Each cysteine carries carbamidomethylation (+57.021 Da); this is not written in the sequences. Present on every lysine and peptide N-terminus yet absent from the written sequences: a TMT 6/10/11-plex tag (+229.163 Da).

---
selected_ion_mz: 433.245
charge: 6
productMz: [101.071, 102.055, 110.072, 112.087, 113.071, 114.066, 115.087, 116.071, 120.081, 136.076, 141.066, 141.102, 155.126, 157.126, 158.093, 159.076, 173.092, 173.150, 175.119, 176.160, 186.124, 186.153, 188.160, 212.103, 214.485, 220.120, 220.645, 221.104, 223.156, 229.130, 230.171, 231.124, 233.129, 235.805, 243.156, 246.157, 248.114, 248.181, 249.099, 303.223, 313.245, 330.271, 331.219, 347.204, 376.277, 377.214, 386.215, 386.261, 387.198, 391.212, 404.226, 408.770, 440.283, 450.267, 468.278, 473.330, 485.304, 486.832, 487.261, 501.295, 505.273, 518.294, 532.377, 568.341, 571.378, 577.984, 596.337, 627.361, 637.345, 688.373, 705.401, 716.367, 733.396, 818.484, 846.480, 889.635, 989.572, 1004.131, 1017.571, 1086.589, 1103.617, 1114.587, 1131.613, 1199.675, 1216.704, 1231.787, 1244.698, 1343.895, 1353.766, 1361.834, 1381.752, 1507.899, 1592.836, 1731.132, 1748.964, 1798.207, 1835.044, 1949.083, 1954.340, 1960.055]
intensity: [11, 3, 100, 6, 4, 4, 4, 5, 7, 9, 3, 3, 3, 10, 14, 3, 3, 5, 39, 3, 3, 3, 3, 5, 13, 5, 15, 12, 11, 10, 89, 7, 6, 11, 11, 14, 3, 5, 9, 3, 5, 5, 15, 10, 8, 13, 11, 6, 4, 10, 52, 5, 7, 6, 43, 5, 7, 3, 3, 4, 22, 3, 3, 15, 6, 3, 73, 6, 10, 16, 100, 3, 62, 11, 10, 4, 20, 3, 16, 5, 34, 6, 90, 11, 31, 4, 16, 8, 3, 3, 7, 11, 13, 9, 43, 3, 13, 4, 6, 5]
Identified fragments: y1 +R 175.119 | y2 +A 246.157 | y3 +T 347.204 | y4 +G 404.226 | y5 +T 505.273 | y13 1748.964 | b1 +T 331.219 | b2 +H 468.278 | b3 +Q 596.337 | b4 +H 733.396 | b5 +I 846.480 | y1-17 158.093 | y2-17 229.130 | y4-18 386.215 | y4-17 387.198 | y5-18 487.261 | b2-18 450.267 | b4-17 716.367 | b8-18 1244.698 | b12-17 1960.055 | a1 303.223 | a2 440.283 | a3 568.341 | a4 705.401 | a5 818.484 | internal-TG-18 141.066 | internal-TG 159.076 | internal-TA 173.092 | internal-PYRENK 1017.571 | imm(Q) 101.071 | imm(E) 102.055 | imm(H) 110.072 | imm(R-17) 112.087 | imm(Y) 136.076 | cleaved tag 230.171
Interpretation: THQHIPYRENKNLTGTAR, probability 0.99
Modifications: only the fixed ones
Molecular formula: C107[13C]8H186N34[15N]2O32
Monoisotopic mass: 2593.4243 Da
Share of listed intensity explained: 59%

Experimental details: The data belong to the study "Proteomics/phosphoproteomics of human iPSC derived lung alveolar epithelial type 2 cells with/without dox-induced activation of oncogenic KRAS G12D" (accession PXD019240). Organism of origin: Homo sapiens. Conditions of this sample: strain: iPSC line with NKX2-1 GFP and SFTPC tdTomato reporters; material: iPSC-derived alveolar epithelial type 2 cells; genotype: doxycycline-inducible KRAS G12D in AAVS1; extract: whole proteome; tmt mix: doxycycline vs vehicle. Proteins were digested with trypsin. The spectra were recorded on Q Exactive HF-X. The peak lists were processed by MaxQuant, which moves fragments of known charge to their 1+ m/z.